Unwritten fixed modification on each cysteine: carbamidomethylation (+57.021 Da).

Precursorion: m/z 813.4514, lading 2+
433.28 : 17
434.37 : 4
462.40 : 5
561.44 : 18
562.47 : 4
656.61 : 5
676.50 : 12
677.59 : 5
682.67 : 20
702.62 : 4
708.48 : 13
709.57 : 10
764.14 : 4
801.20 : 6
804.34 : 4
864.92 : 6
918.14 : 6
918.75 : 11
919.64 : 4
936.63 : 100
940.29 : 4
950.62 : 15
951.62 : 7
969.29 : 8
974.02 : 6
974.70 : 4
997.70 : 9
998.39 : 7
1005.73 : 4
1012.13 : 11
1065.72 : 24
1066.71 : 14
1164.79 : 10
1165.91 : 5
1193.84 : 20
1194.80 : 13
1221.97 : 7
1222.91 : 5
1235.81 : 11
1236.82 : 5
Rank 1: VYKAVDEIFKPGLF
Probability: 0.99
Calculated monoisotopic mass: 1624.8865 Da
Error: +1.1 ppm
Share of listed intensity explained: 49%
Backbone bonds with an ion: 7 of 13
From protein: Phosphoribosylamine--glycine ligase (purD, P12039)
Residues: 394-407
Termini: one end was not made by the enzyme
Residues the ladder does not order: V5-D6, E7-I8, F9-K10, P11-F14
Matched peaks:
433.28 : 17 <y4>
434.37 : 4 <unassigned>
462.40 : 5 <b4>
561.44 : 18 <y5 or b5>
562.47 : 4 <unassigned>
656.61 : 5 <unassigned>
676.50 : 12 <b6>
677.59 : 5 <b6 13C>
682.67 : 20 <y12^2>
702.62 : 4 <unassigned>
708.48 : 13 <y6>
709.57 : 10 <unassigned>
764.14 : 4 <y13^2>
801.20 : 6 <unassigned>
804.34 : 4 <unassigned>
864.92 : 6 <unassigned>
918.14 : 6 <unassigned>
918.75 : 11 <b8>
919.64 : 4 <b8 13C>
936.63 : 100 <unassigned>
940.29 : 4 <unassigned>
950.62 : 15 <y8>
951.62 : 7 <y8 13C>
969.29 : 8 <unassigned>
974.02 : 6 <unassigned>
974.70 : 4 <unassigned>
997.70 : 9 <unassigned>
998.39 : 7 <unassigned>
1005.73 : 4 <unassigned>
1012.13 : 11 <unassigned>
1065.72 : 24 <y9 or b9>
1066.71 : 14 <unassigned>
1164.79 : 10 <y10>
1165.91 : 5 <y10 13C>
1193.84 : 20 <b10>
1194.80 : 13 <b10 13C>
1221.97 : 7 <unassigned>
1222.91 : 5 <unassigned>
1235.81 : 11 <y11>
1236.82 : 5 <y11 13C>

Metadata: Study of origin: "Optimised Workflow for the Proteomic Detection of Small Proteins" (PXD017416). The sample under study is from Bacillus subtilis subsp. subtilis str. 168. Experimental condition: strain: 168 trp+; material: cells (intracellular proteins); extract: Arg-C digest; method: LTQ Orbitrap Elite, CID. The data were collected using CID fragmentation. MS2 resolution: low (0.5 m/z tolerance).